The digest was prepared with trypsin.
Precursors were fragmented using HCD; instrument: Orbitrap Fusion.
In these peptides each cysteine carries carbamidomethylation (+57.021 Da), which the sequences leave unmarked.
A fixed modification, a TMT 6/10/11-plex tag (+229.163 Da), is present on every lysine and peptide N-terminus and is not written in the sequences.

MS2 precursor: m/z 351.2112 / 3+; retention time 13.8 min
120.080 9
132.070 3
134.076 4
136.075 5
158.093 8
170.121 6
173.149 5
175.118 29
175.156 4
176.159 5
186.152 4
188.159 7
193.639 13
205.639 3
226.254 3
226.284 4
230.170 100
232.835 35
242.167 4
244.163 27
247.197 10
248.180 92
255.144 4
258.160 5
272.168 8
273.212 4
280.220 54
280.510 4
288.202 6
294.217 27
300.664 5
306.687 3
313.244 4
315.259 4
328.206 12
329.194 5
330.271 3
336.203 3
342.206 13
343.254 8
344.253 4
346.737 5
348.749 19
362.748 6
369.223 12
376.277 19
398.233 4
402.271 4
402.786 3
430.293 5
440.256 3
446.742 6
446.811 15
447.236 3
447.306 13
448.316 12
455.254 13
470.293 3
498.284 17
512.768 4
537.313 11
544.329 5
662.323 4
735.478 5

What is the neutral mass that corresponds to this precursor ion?
M = (m/z − 1.00728) × 3 = 1050.612 Da.

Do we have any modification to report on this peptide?
No.

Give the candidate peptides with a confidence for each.
ERPAPPR
Assignment confidence: secure
Alternatives: nothing close

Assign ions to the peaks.
230.170 → cleaved tag
175.118 → y1
498.284 → b2-NH3
342.206 → b4++
369.223 → y3
537.313 → y5
272.168 → y2
158.093 → y1-NH3
258.160 → b2++
255.144 → y2-NH3
440.256 → y4
306.687 → b3++